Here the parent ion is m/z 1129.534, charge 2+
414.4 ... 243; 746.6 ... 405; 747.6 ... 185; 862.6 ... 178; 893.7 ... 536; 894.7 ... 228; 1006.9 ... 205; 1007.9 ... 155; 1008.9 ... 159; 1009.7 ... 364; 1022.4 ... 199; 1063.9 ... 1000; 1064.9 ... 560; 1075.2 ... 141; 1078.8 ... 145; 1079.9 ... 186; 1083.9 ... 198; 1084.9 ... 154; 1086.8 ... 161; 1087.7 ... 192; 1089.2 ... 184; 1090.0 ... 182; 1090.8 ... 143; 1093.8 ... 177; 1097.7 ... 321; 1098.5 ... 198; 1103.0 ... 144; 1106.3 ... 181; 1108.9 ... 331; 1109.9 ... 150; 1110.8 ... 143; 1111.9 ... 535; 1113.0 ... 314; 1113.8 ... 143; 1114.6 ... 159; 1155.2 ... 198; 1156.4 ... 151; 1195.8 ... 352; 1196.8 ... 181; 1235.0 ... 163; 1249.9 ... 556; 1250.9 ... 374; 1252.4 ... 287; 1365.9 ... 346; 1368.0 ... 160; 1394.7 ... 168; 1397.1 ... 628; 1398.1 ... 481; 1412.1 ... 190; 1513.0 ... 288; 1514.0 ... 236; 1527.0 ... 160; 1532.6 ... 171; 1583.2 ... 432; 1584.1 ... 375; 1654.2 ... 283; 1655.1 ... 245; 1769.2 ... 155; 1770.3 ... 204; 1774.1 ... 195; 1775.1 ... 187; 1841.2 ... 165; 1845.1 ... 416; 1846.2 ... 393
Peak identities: 746.6 [y(8)], 747.6 [y(8) 13C], 862.6 [b(9)], 893.7 [y(9)], 894.7 [y(9) 13C], 1006.9 [y(10)], 1007.9 [y(10) 13C], 1009.7 [b(10)], 1063.9 [y(11)], 1064.9 [y(11) 13C], 1195.8 [b(11)], 1196.8 [b(11) 13C], 1249.9 [y(12)], 1250.9 [y(12) 13C], 1365.9 [b(13)], 1397.1 [y(13)], 1398.1 [y(13) 13C], 1513.0 [b(14)], 1514.0 [b(14) 13C], 1583.2 [y(15)], 1584.1 [y(15) 13C], 1654.2 [y(16)], 1655.1 [y(16) 13C], 1769.2 [y(17)], 1770.3 [y(17) 13C], 1774.1 [b(17)], 1775.1 [b(17) 13C], 1845.1 [b(18)], 1846.2 [b(18) 13C]
Sequence: M[Oxidation]AAEADAGEFWGLFGGFAPIGK (0.99)
Formula: C105H148N24O30S
Intensity explained: 60%
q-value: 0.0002
Precursor neutral mass: 2257.053 Da
Residues whose order the peaks leave open: M1-A5, G8-E9, G15-F17, P19-K22

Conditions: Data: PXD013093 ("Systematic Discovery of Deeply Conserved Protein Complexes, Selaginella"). The biological material was derived from Selaginella moellendorffii. Experimental condition: run type: fraction series; material: green tissue; extract: native protein extract, size exclusion chromatography; fraction: SEC fraction 23. The enzyme used for digestion was trypsin. The spectra were recorded on Orbitrap Fusion Lumos. The fragment scans are low resolution (about ±0.5 m/z).